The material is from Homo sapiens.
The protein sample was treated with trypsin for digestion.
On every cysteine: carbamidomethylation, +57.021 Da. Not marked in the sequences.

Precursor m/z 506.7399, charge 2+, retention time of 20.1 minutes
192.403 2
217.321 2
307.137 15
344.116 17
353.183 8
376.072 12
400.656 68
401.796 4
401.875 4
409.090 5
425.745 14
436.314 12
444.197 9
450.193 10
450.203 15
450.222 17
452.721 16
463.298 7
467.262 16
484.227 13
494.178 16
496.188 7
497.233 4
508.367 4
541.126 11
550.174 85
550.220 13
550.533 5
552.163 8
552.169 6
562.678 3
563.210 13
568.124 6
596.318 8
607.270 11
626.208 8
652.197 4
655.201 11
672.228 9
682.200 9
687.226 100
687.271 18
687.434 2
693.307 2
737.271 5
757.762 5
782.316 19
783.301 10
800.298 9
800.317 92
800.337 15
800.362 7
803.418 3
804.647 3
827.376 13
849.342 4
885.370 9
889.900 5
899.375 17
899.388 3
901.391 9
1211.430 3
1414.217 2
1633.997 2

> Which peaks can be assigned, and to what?
| m/z | ion |
|---|---|
| 307.137 | y2 |
| 344.116 | y4++ |
| 400.656 | y5++ |
| 450.193 | y6++ |
| 463.298 | b4 |
| 494.178 | internal LHY[+79.9663] |
| 541.126 | internal HY[+79.9663]C |
| 550.174 | y3 |
| 687.226 | y4 |
| 783.301 | y5-NH3 |
| 800.317 | y5 |
| 899.388 | y6 |

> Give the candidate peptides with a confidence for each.
  LVLHY[+79.9663]CK, 0.99